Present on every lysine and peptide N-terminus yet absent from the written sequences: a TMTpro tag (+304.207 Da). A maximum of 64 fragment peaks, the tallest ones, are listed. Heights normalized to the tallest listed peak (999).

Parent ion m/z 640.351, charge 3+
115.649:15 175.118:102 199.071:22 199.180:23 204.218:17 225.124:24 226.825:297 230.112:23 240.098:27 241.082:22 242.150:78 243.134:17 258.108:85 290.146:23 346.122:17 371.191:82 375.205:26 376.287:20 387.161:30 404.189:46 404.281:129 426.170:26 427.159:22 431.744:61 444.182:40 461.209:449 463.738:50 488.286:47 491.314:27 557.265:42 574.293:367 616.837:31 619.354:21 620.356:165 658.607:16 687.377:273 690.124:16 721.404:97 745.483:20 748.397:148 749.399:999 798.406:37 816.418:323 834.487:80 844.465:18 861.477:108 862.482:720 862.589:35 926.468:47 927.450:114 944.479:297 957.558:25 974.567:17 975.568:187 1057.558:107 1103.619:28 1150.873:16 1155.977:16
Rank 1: VSEEIIQELIGNDR (99%)
Modifications: only the fixed ones; Formula: C76[13C]7H140N20[15N]2O29; Calculated monoisotopic mass: 1918.0332 Da; Bond coverage: 13 of 13; Precursor neutral mass: 1918.031 Da
Interpreted peaks: {"175.118": "y(1)", "290.146": "y(2)", "404.189": "y(3)", "461.209": "y(4)", "574.293": "y(5)", "687.377": "y(6)", "816.418": "y(7)", "944.479": "y(8)", "1057.558": "y(9)", "404.281": "b(1)", "491.314": "b(2)", "620.356": "b(3)", "749.399": "b(4)", "862.482": "b(5)", "975.568": "b(6)", "1103.619": "b(7)", "387.161": "y(3)-NH3", "444.182": "y(4)-NH3", "557.265": "y(5)-NH3", "798.406": "y(7)-H2O", "926.468": "y(8)-H2O", "927.450": "y(8)-NH3", "463.738": "y(8)-H2O 2+", "844.465": "b(5)-H2O", "957.558": "b(6)-H2O", "376.287": "a(1)", "721.404": "a(4)", "834.487": "a(5)", "225.124": "internal EI-H2O", "230.112": "internal QE-CO", "240.098": "internal QE-H2O", "242.150": "internal IQ", "243.134": "internal EI", "258.108": "internal QE", "346.122": "internal SEE", "371.191": "internal IQE"}

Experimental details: Sample species: Bdellovibrio bacteriovorus HD100. Conditions of this sample: strain: HD100 and K-12 MG1655; material: cell pellet; genotype: wild type; medium: Ca/HEPES buffer. Proteins were cut into peptides with trypsin. The mass spectrometer was Orbitrap Fusion Lumos.